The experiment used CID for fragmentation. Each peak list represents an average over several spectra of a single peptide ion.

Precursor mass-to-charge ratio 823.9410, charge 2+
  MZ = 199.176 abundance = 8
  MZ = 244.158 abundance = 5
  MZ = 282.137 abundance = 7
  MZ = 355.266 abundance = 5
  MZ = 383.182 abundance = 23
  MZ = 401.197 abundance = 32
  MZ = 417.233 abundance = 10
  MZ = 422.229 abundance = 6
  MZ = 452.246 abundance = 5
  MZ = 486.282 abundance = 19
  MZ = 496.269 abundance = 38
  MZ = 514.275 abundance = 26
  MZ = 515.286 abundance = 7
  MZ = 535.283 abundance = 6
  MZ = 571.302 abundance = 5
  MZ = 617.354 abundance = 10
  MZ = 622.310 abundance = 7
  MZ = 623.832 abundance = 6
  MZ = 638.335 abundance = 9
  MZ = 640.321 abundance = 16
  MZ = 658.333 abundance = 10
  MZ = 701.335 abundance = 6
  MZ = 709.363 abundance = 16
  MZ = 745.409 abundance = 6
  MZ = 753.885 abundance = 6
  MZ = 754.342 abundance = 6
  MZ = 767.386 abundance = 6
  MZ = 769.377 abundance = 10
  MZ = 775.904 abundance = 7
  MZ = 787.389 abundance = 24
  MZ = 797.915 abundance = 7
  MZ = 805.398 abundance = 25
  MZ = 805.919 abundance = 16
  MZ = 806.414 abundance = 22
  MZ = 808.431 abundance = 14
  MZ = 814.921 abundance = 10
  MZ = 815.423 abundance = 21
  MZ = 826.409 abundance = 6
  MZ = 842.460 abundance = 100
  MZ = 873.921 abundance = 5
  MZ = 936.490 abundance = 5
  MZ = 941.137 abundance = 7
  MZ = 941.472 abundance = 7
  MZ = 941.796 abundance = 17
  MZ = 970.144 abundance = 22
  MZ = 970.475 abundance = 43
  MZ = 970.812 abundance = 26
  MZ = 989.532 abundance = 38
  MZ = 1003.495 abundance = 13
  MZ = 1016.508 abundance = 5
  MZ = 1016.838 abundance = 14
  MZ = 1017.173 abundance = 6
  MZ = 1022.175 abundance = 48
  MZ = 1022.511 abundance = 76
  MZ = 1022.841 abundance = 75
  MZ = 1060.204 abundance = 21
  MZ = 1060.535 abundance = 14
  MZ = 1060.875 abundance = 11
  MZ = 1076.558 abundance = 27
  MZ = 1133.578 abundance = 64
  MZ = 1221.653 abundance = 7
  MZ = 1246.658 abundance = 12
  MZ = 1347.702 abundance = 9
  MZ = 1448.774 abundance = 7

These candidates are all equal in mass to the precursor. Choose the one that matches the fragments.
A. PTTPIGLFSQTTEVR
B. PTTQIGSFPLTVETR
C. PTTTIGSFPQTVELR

Candidate C: PTTTIGSFPQTVELR.

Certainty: 0.99
Peak annotations: b3-H2O 282.137; b4-H2O 383.182; b4 401.197; y3 417.233; a5 486.282; b5-H2O 496.269; b5 514.275; b5 isotope 515.286; b6 571.302; y5 617.354; y11^2 623.832; b7-H2O 640.321; b7 658.333; y6 745.409; b8-H2O 787.389; b8 805.398; b8 isotope 806.414; p-H2O^2 814.921; p-NH3^2 815.423; y7 842.460; y8 989.532; y9 1076.558; y10 1133.578; y11 1246.658; y12 1347.702; y13 1448.774